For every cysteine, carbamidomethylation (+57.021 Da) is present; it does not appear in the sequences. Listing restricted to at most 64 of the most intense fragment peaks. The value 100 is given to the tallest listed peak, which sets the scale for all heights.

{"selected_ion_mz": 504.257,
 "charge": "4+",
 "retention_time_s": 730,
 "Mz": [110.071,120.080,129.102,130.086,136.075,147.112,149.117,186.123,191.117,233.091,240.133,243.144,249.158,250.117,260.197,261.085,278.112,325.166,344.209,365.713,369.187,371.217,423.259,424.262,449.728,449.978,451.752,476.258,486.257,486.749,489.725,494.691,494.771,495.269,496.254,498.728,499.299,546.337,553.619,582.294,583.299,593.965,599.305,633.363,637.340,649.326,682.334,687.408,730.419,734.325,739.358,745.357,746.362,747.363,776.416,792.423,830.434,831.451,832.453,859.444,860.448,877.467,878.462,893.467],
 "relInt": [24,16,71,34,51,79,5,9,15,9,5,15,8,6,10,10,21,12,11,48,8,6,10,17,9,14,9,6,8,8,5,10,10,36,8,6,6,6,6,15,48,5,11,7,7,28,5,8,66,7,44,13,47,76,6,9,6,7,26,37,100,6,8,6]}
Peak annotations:
| m/z | ion |
|---|---|
| 147.112 | y(1) +K |
| 649.326 | y(5) |
| 325.166 | y(5)²⁺ |
| 553.619 | y(14)³⁺ |
| 599.305 | y(15)³⁺ +H |
| 449.728 | y(15)⁴⁺ |
| 498.728 | b(9)²⁺ |
| 129.102 | y(1)-H2O |
| 130.086 | y(1)-NH3 |
| 489.725 | b(9)-H2O²⁺ |
| 191.117 | a(2) |
| 110.071 | H immonium |
| 120.080 | F immonium |
| 136.075 | Y immonium |
| 449.978 | y(15)⁴⁺ iso1 |
Peptide call: AFHSSLHESIQKPYNQK
How sure: 0.90
Other possibilities: -
Modified residues: none | Calculated mass: 2013.0068 Da | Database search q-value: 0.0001 | Species: Homo sapiens | Order taken from the database: A1-F2, S4-S9, I10-K12, P13-Q16

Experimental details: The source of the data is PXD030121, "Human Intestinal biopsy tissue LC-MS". The analysed material came from Homo sapiens. Sample conditions: material: colon biopsy tissue; clinical group: severe ulcerative colitis; treatment: none (no infliximab history). Digestion was done with trypsin. How were the spectra acquired? On Orbitrap Exploris 480, using HCD.